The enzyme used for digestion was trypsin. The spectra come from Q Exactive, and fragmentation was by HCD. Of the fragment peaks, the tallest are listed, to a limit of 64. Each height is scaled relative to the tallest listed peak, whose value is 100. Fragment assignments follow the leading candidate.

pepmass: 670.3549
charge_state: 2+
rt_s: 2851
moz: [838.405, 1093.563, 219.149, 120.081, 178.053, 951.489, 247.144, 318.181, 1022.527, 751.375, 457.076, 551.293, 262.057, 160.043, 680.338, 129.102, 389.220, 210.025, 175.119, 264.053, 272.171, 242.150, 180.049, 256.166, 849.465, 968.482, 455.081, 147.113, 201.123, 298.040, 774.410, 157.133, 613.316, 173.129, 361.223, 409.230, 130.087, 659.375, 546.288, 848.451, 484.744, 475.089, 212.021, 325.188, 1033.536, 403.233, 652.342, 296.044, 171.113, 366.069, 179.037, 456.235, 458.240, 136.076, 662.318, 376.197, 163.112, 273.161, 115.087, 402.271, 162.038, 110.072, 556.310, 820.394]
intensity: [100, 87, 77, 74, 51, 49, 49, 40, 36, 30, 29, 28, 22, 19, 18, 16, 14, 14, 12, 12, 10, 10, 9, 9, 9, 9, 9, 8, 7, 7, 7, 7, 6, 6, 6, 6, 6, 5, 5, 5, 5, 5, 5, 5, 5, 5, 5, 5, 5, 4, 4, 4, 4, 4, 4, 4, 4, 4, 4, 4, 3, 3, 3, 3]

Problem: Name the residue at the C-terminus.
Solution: R = arginine.

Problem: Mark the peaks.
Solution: 175.119 is y1; 551.293 is y5; 680.338 is y6; 751.375 is y7; 838.405 is y8; 951.489 is y9; 1022.527 is y10; 1093.563 is y11; 247.144 is b2; 318.181 is b3; 389.220 is b4; 820.394 is y8-H2O; 219.149 is a2; 361.223 is a4; 171.113 is int VA; 173.129 is int LS-CO; 201.123 is int LS; 242.150 is int VAA; 256.166 is int AAL; 120.081 is Imm-F

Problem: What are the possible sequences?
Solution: FVAALSAEGTFAR, confident

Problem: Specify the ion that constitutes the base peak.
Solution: Identity of m/z 838.405: y8 - the last 8 residues (SAEGTFAR), charge 1+.